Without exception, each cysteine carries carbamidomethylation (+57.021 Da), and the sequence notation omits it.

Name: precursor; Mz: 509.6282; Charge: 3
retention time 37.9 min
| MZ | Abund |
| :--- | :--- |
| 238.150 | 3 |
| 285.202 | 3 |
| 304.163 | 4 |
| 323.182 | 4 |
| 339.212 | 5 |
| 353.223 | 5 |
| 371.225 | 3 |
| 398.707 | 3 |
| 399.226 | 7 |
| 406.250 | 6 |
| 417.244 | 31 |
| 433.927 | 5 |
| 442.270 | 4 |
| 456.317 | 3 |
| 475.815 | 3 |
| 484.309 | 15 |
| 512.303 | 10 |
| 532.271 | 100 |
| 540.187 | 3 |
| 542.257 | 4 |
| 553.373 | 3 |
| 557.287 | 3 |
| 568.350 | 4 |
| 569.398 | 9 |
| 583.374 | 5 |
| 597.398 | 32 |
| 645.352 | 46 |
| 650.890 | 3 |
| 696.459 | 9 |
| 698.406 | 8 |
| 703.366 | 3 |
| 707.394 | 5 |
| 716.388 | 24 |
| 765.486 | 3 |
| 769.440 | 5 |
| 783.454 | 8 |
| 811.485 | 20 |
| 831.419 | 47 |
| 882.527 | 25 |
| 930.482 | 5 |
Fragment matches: y2 (304.163); y3 (417.244); y4 (532.271); y5 (645.352); y5++ (323.182); y6 (716.388); y7 (831.419); y8 (930.482); y12++ (707.394); b3 (371.225); b4 (484.309); b5 (597.398); b6 (696.459); b7 (811.485); b7++ (406.250); b8 (882.527); y3-H2O (399.226); y12-H2O++ (698.406); b3-H2O (353.223); a4 (456.317); a5 (569.398)
Proposed sequence: IKEIIVDALDIER 99%
Formula: C68H119N17O22; Precursor mass error: -5.7 ppm; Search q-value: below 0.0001; Protein: ribonucleoside-diphosphate reductase (nrdB_1, A0A1G5K716); Residues: 224-236; Precursor neutral mass: 1525.863 Da; Residues whose order the peaks leave open: K2-E3, E12-R13

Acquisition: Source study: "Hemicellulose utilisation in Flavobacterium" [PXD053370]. The biological source of the sample is Flavobacterium sp. F52. The sample: material: whole cells; medium: minimal A medium with glucose. Digestion protease: trypsin. The instrument was Orbitrap Fusion.